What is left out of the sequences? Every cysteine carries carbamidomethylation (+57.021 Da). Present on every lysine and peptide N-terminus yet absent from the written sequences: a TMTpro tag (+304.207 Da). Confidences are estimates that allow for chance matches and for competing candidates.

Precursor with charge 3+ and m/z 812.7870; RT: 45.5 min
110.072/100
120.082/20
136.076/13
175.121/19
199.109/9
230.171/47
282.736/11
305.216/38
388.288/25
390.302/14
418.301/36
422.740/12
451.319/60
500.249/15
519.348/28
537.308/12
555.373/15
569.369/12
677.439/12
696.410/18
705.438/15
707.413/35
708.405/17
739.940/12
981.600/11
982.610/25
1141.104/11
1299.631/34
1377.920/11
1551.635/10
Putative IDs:
#1 LTWKPEDFDNMK, probability 99%
PTMs: only the fixed ones
Chemical formula: C93[13C]21H177N19[15N]6O30S
Precursor error: +2.1 ppm
Matched intensity: 43%
Neutral mass: 2435.339 Da
Peak labels: immonium F = 120.082 | cleaved tag = 305.216 | a1 = 390.302 | b1 = 418.301 | y1 = 451.319 | b2 = 519.348 | b4^2 = 569.369 | a3 = 677.439 | y3 = 696.410 | b3 = 705.438 | b7^2 = 739.940 | y8 = 1299.631

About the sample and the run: Sample origin: Mus musculus. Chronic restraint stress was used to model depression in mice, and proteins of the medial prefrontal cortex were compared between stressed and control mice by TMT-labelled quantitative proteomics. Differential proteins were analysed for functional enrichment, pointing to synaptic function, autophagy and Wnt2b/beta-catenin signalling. Conditions of this sample: material: medial prefrontal cortex. The digest was prepared with trypsin. Tandem mass spectra were obtained on Orbitrap Fusion Lumos.